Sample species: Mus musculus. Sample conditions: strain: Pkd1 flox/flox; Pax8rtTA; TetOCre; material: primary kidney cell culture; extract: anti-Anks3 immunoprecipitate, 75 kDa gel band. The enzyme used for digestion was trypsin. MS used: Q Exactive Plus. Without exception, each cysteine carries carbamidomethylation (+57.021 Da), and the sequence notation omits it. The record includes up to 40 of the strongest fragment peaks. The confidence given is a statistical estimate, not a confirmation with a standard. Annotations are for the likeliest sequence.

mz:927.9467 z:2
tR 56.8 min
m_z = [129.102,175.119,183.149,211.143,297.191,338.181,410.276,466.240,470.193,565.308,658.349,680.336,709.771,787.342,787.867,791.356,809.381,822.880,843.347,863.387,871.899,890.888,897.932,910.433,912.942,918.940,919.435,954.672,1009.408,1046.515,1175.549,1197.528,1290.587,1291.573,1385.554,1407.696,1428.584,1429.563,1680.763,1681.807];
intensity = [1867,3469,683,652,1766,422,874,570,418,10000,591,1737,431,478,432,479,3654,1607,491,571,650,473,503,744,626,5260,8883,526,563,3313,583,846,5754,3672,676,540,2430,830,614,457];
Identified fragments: 175.119 y1 +R, 338.181 y2 +Y, 466.240 y3 +Q, 565.308 y4 +V, 680.336 y5 +D, 809.381 y6 +E, 1197.528 y10, 822.880 y14^2, 211.143 b2 +LP, 410.276 b4 +AK, 658.349 b6 +PE(na), 1046.515 b10, 1175.549 b11 +E, 1290.587 b12 +D, 1680.763 b15 +VQY, 791.356 y6-H2O, 1428.584 y12-NH3, 183.149 a2, 918.940 precursor-H2O^2, 919.435 precursor-NH3^2, 297.191 PAK internal
Top candidate: LPAKPEVSSDEDVQYR + a sodium ion in place of a proton (+21.982 Da) (site open) [very likely]
Species: Mus musculus; Precursor neutral mass: 1853.879 Da